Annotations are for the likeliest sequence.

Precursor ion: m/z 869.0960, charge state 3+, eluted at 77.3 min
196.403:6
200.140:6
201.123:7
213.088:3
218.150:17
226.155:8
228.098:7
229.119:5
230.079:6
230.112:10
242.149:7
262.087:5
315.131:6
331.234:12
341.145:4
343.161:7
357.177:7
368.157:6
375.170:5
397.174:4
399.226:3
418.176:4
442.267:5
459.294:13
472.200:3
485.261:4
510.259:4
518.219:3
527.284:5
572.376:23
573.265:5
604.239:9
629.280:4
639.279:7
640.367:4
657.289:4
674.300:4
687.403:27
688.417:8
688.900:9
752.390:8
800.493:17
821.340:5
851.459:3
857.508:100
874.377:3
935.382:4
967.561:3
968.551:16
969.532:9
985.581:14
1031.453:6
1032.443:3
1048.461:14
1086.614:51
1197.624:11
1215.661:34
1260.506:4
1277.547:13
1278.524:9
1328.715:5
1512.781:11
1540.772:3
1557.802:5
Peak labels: 218.15 -> y_2 | 331.23 -> y_3 | 459.29 -> y_4 | 572.38 -> y_5 | 687.40 -> y_6 | 800.49 -> y_7 | 857.51 -> y_8 | 985.58 -> y_9 | 1086.61 -> y_10 | 1215.66 -> y_11 | 1557.80 -> y_14 | 518.22 -> b_6 | 674.30 -> b_8 | 821.34 -> b_9 | 935.38 -> b_10 | 1048.46 -> b_11 | 1277.55 -> b_13 | 200.14 -> y_2-18 | 201.12 -> y_2-17 | 442.27 -> y_4-17 | 967.56 -> y_9-18 | 968.55 -> y_9-17 | 1197.62 -> y_11-18 | 1540.77 -> y_14-17 | 228.10 -> b_3-18 | 315.13 -> b_4-18 | 657.29 -> b_8-17 | 1031.45 -> b_11-17 | 1260.51 -> b_13-17 | 229.12 -> int(DL) | 230.08 -> int(ND) | 230.11 -> int(TQ) | 242.15 -> int(LQ) | 262.09 -> int(M(ox)N) | 343.16 -> int(IND) | 357.18 -> int(DLQ) | 375.17 -> int(M(ox)NI) | 399.23 -> int(GIDL) | 418.18 -> int(NGVM(ox))
Peptide matches:
  ASSSANGVM(ox)NINDLETQGIDLQIAK, 99%
Modified residues: oxidation on M9; Precursor error: -1.5 ppm; Backbone bonds with an ion: 16 of 24; Protein match: Uncharacterized protein (SMACR_00711, A0A8S8ZSX0); Taxon: Sordaria macrospora; Stretches of unproven order: A1-N6, G7-V8, N12-D13, A24-K25

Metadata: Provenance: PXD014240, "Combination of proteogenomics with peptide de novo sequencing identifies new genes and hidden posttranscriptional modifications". Organism of origin: Sordaria macrospora. Conditions of this sample: strain: R19027 (wild type); genotype: wild type; genome: PRJNA391581; material: mycelium; time: 7 days; medium: BMM liquid medium; method: trypsin digestion, pH 8. Protein cleavage by trypsin.